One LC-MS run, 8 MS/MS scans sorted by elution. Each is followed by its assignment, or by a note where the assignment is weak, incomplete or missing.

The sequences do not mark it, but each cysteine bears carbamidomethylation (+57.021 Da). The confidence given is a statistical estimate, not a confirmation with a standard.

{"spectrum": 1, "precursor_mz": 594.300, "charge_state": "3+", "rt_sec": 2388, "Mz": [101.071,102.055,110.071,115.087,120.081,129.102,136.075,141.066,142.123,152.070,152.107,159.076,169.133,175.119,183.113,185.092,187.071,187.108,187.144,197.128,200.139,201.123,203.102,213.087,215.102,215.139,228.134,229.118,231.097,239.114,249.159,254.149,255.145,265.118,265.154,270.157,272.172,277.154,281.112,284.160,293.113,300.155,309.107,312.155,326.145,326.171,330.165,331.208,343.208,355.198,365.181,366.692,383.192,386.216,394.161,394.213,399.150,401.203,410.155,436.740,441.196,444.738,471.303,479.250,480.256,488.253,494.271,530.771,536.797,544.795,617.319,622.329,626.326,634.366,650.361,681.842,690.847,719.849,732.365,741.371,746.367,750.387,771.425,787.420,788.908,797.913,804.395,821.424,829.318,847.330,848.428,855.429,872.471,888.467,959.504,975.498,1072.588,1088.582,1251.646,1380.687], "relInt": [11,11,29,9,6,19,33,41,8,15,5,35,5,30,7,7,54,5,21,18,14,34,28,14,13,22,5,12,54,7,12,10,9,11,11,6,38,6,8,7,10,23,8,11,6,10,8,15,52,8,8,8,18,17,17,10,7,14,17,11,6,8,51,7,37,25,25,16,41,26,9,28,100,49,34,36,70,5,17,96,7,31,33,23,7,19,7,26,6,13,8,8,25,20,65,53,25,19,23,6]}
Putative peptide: ADLTEYLSTH(ox)YKAPR
Estimated probability: 60%
Identified fragments:
Imm-E	102.055
Imm-H	110.071
Imm-Y	136.075
a2	159.076
y1	175.119
LS-H2O internal	183.113
b2	187.071
LT-CO internal	187.144
LT-H2O internal	197.128
KA internal	200.139
LS internal	201.123
TE-CO internal	203.102
TE-H2O internal	213.087
LT internal	215.139
DL internal	229.118
TE internal	231.097
YL-CO internal	249.159
y2-NH3	255.145
EY-CO internal	265.118
y2	272.172
YL internal	277.154
EY internal	293.113
b3	300.155
DLT-H2O internal	312.155
DLT internal	330.165
y3	343.208
b4-H2O	383.192
TEY internal	394.161
y6^2	394.213
b4	401.203
y7^2	444.738
y4	471.303
y8-H2O^2	479.250
y8^2	488.253
y9^2	544.795
y10-H2O^2	617.319
y10^2	626.326
y5	634.366
y11-H2O^2	681.842
y11^2	690.847
b12^2	719.849
y12-H2O^2	732.365
y12^2	741.371
y6	787.420
y13-H2O^2	788.908
y13^2	797.913
y14^2	855.429
y7	888.467
y8	975.498
y9	1088.582
y10	1251.646
y11	1380.687

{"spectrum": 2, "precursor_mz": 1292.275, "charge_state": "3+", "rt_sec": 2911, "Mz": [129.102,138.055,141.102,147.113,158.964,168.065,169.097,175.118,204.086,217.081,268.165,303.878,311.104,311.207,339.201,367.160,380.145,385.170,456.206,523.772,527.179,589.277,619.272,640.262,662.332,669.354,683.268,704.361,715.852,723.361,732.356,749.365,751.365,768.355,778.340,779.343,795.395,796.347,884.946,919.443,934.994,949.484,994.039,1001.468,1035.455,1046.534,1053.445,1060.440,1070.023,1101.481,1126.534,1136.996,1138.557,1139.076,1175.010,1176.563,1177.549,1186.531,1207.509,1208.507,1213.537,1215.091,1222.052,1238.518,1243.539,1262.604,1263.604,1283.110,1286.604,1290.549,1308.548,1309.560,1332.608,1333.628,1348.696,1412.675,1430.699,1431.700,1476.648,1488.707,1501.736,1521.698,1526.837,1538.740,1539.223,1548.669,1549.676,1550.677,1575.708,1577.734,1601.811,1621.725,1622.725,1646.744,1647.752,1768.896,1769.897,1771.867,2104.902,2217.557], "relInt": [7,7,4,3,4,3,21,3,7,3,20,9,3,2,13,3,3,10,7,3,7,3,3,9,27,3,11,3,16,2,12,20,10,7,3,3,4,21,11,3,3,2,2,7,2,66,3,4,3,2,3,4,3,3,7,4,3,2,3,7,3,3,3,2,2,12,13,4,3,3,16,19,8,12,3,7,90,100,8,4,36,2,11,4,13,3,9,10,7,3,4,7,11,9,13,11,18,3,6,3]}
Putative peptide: GVSEYM(ox)IPSEEKEDTGSFTPAVAPASEPSLSPSTTEK with an M+3 precursor
Estimated probability: 90%
Identified fragments:
a2	129.102
y1	147.113
PAV internal	268.165
PAVA internal	339.201
SEY internal	380.145
PASE internal	385.170
y10^2	523.772
SEYM(ox) internal	527.179
b6-CH4SO	619.272
y6	662.332
b6	683.268
y14^2	715.852
b7-CH4SO	732.356
y7	749.365
y15^2	751.365
a7	768.355
b7-H2O	778.340
b7-H2O iso1	779.343
b7	796.347
y18^2	884.946
y9	949.484
y10	1046.534
b11	1238.518
y12	1262.604
y12 iso1	1263.604
y13	1333.628
y14-H2O	1412.675
y14	1430.699
y14 iso1	1431.700
y15	1501.736
y30^2	1538.740
y18	1768.896
y18 iso1	1769.897

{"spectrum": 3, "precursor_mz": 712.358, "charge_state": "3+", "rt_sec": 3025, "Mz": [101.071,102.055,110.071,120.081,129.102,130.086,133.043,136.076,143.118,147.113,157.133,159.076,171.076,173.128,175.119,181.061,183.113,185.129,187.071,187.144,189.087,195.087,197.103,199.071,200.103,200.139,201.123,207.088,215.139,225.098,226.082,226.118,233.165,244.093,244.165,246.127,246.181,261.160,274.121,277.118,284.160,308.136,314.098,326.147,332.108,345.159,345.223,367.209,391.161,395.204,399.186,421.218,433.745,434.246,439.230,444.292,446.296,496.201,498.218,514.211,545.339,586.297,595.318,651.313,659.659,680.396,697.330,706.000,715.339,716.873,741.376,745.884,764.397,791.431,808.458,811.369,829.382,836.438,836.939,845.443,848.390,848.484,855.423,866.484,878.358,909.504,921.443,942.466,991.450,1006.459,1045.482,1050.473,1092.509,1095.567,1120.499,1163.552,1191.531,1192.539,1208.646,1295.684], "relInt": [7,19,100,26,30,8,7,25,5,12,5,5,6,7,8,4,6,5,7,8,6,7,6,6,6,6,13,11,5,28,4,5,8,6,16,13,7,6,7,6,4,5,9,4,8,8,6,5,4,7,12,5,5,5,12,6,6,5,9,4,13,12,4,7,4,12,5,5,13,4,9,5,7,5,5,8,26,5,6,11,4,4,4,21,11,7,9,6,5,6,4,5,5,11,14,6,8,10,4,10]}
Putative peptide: ESDISLGHSLGETQSFSLVK with an M+1 precursor
Estimated probability: 99%
Identified fragments:
Imm-Q	101.071
a1	102.055
Imm-H	110.071
Imm-F	120.081
y1-H2O	129.102
y1-NH3	130.086
y1	147.113
a2	189.087
b2-H2O	199.071
y4-NH3^2	215.139
y2	246.181
b3-H2O	314.098
b3	332.108
SLGH internal	395.204
y4	446.296
b5-H2O	514.211
y6	680.396
y13^2	716.873
y7-NH3	791.431
y7	808.458
y16-H2O^2	836.438
y16-H2O^2 iso1	836.939
y16^2	845.443
y8	909.504
y10	1095.567
y11	1208.646
y12	1295.684

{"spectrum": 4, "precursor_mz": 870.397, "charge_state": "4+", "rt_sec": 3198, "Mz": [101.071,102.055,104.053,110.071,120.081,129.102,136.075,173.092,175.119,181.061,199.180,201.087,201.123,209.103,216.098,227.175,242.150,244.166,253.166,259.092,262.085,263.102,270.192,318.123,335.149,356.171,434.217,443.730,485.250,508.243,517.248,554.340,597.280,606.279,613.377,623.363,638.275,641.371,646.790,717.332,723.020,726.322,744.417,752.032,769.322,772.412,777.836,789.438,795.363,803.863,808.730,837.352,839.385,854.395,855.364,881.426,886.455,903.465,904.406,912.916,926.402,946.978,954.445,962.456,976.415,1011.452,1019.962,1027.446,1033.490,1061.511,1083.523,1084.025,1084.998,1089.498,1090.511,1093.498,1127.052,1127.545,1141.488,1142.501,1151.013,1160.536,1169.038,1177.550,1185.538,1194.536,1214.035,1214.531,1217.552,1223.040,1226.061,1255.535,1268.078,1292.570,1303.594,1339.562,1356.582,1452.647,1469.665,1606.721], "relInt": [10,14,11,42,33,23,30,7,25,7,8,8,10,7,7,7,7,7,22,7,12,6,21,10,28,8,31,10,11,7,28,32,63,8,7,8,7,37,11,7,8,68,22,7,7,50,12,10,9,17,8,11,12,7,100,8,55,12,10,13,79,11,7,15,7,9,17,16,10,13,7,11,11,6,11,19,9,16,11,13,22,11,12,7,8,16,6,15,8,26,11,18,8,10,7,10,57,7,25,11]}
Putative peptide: IRVGQSMNM(ox)GSDFDVFAHITNNTAEEYVCR with an M+1 precursor
Estimated probability: 99%
Identified fragments:
Imm-Q	101.071
Imm-E	102.055
Imm-M	104.053
Imm-H	110.071
Imm-F	120.081
Imm-Y	136.075
TA internal	173.092
y1	175.119
AE internal	201.087
AH internal	209.103
QS internal	216.098
b2-NH3	253.166
EE internal	259.092
NM(ox) internal	262.085
DF internal	263.102
b2	270.192
y2-NH3	318.123
y2	335.149
FAH internal	356.171
y3	434.217
b8^2	443.730
b9-H2O^2	508.243
b9^2	517.248
b5	554.340
y4	597.280
a6	613.377
b6-H2O	623.363
b12-NH3^2	638.275
b6	641.371
b12^2	646.790
y5	726.322
a7	744.417
b14-NH3^2	769.322
b7	772.412
b14^2	777.836
y13^2	803.863
y6-H2O	837.352
y14^2	839.385
y6	855.364
b8	886.455
y15-NH3^2	904.406
y15^2	912.916
y7	926.402
y16^2	962.456
y17-NH3^2	1011.452
y17^2	1019.962
y8	1027.446
b9	1033.490
b10	1090.511
y18^2	1093.498
y9	1141.488
y19-NH3^2	1142.501
y19^2	1151.013
b21^2	1169.038
b11	1177.550
y20^2	1194.536
y21-H2O^2	1214.035
y21-NH3^2	1214.531
b22-NH3^2	1217.552
y21^2	1223.040
b22^2	1226.061
y10	1255.535
b23-NH3^2	1268.078
b12	1292.570
b24-NH3^2	1303.594
y11-NH3	1339.562
y11	1356.582
y12-NH3	1452.647
y12	1469.665
y13	1606.721

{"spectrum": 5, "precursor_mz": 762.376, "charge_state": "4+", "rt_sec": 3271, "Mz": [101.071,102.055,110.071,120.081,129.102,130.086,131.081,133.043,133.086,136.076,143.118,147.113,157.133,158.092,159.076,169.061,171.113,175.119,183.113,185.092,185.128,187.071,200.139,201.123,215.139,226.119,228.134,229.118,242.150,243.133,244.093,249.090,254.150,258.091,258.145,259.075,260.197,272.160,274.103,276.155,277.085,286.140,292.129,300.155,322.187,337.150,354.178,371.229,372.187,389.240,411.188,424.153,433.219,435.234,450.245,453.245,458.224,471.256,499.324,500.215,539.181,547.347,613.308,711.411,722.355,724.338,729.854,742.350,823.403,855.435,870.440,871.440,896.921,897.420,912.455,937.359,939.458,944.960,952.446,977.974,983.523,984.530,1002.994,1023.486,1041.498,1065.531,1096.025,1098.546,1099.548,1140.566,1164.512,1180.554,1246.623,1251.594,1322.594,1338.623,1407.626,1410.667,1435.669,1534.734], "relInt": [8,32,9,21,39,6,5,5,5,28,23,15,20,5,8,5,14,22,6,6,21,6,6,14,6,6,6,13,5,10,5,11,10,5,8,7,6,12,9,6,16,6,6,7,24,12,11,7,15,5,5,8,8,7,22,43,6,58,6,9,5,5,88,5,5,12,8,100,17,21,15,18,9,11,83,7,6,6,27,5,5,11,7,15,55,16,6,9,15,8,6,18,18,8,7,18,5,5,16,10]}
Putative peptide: ENKVPCLECNYKVTGLVEGLEYQFR with an M+1 precursor
Estimated probability: 99%
Identified fragments:
Imm-Q	101.071
a1	102.055
Imm-F	120.081
TG-CO internal	131.081
Imm-C(cam)	133.043
Imm-Y	136.076
GL-CO internal	143.118
y1-NH3	158.092
TG internal	159.076
EG-H2O internal	169.061
GL internal	171.113
y1	175.119
VT-H2O internal	183.113
EG internal	187.071
VT internal	201.123
LE-CO internal	215.139
VE internal	229.118
LE internal	243.133
b2	244.093
TGL-H2O internal	254.150
PC internal	258.091
VTG internal	258.145
TGL internal	272.160
VEG internal	286.140
YQ internal	292.129
EGL internal	300.155
y2	322.187
b3-H2O	354.178
VTGL internal	371.229
b3	372.187
y3-NH3	433.219
y3	450.245
b4-H2O	453.245
b4	471.256
PCLE internal	500.215
y4	613.308
y5-H2O	724.338
y5	742.350
y6	855.435
b15^2	896.921
b15^2 iso1	897.420
y7	912.455
b8-H2O	952.446
b17^2	1002.994
y8-H2O	1023.486
y8	1041.498
b19^2	1096.025
y9	1140.566

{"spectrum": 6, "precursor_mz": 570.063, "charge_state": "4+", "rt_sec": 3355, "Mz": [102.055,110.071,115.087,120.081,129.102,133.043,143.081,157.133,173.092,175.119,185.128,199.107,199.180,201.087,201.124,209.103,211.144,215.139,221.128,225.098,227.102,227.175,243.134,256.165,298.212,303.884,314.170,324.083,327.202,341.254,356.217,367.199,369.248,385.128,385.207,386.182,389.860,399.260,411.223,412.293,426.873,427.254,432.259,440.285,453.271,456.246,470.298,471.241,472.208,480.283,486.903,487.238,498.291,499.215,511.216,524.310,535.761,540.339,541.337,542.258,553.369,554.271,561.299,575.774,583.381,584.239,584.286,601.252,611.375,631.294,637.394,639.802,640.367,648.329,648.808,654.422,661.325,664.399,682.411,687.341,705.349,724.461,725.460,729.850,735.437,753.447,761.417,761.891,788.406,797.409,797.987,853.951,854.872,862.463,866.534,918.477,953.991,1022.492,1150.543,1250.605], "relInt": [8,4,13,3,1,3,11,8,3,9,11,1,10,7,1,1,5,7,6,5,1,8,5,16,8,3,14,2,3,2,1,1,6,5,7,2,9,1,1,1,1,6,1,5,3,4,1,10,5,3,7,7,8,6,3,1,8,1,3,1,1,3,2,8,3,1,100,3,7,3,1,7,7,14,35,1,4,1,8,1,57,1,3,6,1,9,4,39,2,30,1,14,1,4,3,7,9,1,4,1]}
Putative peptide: AALLAELALLEPEALREHCR with an M+2 precursor
Estimated probability: 99%
Identified fragments:
Imm-E	102.055
Imm-H	110.071
a2	115.087
Imm-C(cam)	133.043
b2	143.081
AL-CO internal	157.133
y1	175.119
AL internal	185.128
EP-CO internal	199.107
LL-CO internal	199.180
y4^3	201.087
EL-CO internal	215.139
EP internal	227.102
LL internal	227.175
EL internal	243.134
b3	256.165
ALL internal	298.212
LAE internal	314.170
a4	341.254
LLE internal	356.217
b4	369.248
AELA internal	385.207
y9^3	389.860
PEAL internal	411.223
a5	412.293
LLAE internal	427.254
b5	440.285
LLEP internal	453.271
y7^2	471.241
y3	472.208
y8^2	535.761
y9-NH3^2	575.774
y9^2	584.286
y4	601.252
y10-H2O^2	639.802
y10^2	648.808
b7-H2O	664.399
b7	682.411
y11^2	705.349
b8-H2O	735.437
b8	753.447
y12^2	761.891
y13-H2O^2	788.406
y13^2	797.409
y14^2	853.951
b9	866.534
y15^2	918.477
y16^2	953.991
y9-NH3	1150.543

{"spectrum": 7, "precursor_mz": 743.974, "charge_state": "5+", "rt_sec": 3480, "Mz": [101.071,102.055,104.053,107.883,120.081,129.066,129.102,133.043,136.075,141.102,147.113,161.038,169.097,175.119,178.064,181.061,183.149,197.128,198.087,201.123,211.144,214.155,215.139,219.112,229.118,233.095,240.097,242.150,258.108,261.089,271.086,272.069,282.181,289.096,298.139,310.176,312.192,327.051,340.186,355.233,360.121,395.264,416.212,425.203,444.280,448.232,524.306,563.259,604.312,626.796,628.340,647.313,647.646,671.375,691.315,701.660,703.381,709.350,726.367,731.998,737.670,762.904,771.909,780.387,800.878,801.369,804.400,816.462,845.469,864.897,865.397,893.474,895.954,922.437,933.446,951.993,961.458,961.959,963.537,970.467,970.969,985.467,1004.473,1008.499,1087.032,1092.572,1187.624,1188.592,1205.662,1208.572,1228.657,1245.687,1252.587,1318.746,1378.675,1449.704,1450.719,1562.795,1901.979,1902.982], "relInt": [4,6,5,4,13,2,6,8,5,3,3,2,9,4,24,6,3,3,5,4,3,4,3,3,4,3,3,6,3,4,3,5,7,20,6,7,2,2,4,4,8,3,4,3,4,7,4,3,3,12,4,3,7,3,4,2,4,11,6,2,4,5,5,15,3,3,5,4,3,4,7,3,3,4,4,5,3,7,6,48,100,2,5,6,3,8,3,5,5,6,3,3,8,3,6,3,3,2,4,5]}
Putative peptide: QLLLTQADKFSPAEVEQMFALTPM(ox)DLAGNIDYK with an M+2 precursor
Estimated probability: 80%
Identified fragments:
a1	101.071
Imm-E	102.055
Imm-M	104.053
Imm-F	120.081
y1-H2O	129.102
Imm-Y	136.075
y1	147.113
a2	214.155
b2	242.150
y2	310.176
b3	355.233
y3	425.203
y11^2	626.796
y6	709.350
b14-H2O^2	762.904
b14^2	771.909
y7	780.387
y8	893.474
y9	1008.499
y11-CH4SO	1188.592
b11-NH3	1228.657
b11	1245.687
y11	1252.587
y13-NH3	1449.704
y13-NH3 iso1	1450.719

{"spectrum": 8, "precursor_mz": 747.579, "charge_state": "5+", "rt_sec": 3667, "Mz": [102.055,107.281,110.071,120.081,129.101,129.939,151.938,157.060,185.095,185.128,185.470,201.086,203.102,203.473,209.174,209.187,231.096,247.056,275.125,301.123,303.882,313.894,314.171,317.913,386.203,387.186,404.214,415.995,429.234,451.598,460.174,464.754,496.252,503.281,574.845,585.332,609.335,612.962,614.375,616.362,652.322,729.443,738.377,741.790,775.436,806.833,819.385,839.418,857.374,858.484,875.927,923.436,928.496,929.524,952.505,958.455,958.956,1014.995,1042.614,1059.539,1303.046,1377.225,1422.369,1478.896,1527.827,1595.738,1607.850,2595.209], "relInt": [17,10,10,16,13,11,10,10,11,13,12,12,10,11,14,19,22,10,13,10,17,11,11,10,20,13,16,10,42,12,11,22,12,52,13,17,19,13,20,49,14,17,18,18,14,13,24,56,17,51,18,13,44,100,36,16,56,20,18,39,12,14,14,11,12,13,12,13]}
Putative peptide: HHLIINEAMLEDAGHYALCTSGGQALAELIVQEK with an M+2 precursor
Estimated probability: 90%
Identified fragments:
Imm-E	102.055
Imm-H	110.071
y1-H2O	129.101
AL internal	185.128
EA internal	201.086
b2	275.125
LAE internal	314.171
y3-H2O	386.203
y3-NH3	387.186
y3	404.214
b7^2	429.234
b8^2	464.754
y4	503.281
b5	614.375
y5	616.362
y6	729.443
y7	858.484
b8	928.496
y8	929.524
b17^2	958.455
b17^2 iso1	958.956
b18^2	1014.995
y9	1042.614
b9	1059.539

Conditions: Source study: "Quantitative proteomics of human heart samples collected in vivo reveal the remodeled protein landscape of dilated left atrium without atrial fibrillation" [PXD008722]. Sample from Homo sapiens. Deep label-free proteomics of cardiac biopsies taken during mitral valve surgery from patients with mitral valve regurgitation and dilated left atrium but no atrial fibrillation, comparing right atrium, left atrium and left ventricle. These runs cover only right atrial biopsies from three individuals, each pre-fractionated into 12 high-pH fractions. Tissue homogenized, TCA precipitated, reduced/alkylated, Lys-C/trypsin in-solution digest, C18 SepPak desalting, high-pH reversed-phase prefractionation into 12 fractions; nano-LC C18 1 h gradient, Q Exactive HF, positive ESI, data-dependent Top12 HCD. Experimental condition: material: right atrium biopsy; clinical group: mitral valve regurgitation; fraction: 4. For digestion, trypsin was used. Fragmentation type: HCD.